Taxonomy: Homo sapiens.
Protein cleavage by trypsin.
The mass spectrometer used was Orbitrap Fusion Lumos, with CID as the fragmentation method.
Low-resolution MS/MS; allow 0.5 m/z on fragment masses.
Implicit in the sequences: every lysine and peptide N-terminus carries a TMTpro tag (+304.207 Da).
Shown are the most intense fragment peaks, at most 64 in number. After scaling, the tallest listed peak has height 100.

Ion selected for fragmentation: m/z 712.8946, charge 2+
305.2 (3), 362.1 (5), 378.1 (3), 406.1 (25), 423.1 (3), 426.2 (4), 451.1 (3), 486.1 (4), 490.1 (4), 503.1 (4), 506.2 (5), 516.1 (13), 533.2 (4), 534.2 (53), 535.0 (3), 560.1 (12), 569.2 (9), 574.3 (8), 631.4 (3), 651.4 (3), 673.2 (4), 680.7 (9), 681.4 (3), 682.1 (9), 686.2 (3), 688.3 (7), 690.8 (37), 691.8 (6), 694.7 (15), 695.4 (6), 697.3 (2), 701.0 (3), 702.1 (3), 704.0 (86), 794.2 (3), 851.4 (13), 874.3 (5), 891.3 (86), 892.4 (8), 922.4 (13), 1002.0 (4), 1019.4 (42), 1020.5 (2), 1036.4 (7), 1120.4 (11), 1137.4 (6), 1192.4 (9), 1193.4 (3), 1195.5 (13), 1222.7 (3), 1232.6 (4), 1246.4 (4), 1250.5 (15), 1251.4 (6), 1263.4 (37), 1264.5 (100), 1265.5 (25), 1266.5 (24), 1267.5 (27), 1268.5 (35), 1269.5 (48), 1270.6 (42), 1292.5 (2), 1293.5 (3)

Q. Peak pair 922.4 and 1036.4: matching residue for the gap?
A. The gap is 114.0, which matches asparagine (N), residue mass 114.0.

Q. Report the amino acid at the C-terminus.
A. Residue: arginine (R).

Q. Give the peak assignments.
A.
378.1,a1
406.1,b1
486.1,y4-NH3
503.1,y4
506.2,a2
516.1,b2-H2O
534.2,b2
535.0,b2 isotope
574.3,y5
688.3,b4
704.0,p-H2O++
851.4,b5
874.3,y8-NH3
891.3,y8
892.4,y8 isotope
922.4,b6
1019.4,y9
1020.5,y9 isotope
1036.4,b7
1120.4,b8-NH3
1137.4,b8
1232.6,b9-H2O
1250.5,b9
1251.4,b9 isotope

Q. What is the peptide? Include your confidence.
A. TQPGYANTLR
Confidence: 0.99

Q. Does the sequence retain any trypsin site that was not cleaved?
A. None present.

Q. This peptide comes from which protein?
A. Solute carrier family 25 member 3 (SLC25A3, Q00325), residues 192 to 201.

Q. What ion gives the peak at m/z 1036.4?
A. m/z 1036.4 is identified as b7, representing the first 7 residues (TQPGYAN), charge 1+.